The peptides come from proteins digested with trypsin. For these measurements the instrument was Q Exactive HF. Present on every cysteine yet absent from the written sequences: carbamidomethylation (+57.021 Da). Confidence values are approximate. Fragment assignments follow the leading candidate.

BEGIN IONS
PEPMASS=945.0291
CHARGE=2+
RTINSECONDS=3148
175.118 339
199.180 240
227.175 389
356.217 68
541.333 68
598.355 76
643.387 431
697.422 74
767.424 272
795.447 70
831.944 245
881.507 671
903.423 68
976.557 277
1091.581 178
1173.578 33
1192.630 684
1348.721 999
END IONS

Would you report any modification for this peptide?
Reportable modification: yes; deamidation on N9.

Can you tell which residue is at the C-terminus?
Arginine (R)

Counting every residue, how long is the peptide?
Number of residues: 18.

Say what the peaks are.
| m/z | ion |
|---|---|
| 175.12 | y1 |
| 199.18 | a2 |
| 227.18 | b2 |
| 356.22 | b3 |
| 541.33 | b5 |
| 598.36 | b6 |
| 643.39 | y6 |
| 697.42 | b7 |
| 767.42 | y15^2+ |
| 831.94 | y16^2+ |
| 976.56 | y9 |
| 1091.58 | y10 |
| 1192.63 | y11 |
| 1348.72 | y13 |

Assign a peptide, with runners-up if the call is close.
1) IIEGKGVTN[+0.9840]YAVGLAVQR (secure)

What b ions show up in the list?
b2, b3, b5, b6 and b7.

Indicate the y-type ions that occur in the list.
y1, y6, y9, y10, y11, y13, y15 and y16.

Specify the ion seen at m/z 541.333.
The peak at m/z 541.333 is b5: the first 5 residues (IIEGK), charge 1+.

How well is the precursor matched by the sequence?
The error is +1.0 ppm, given a calculated m/z of 945.0282.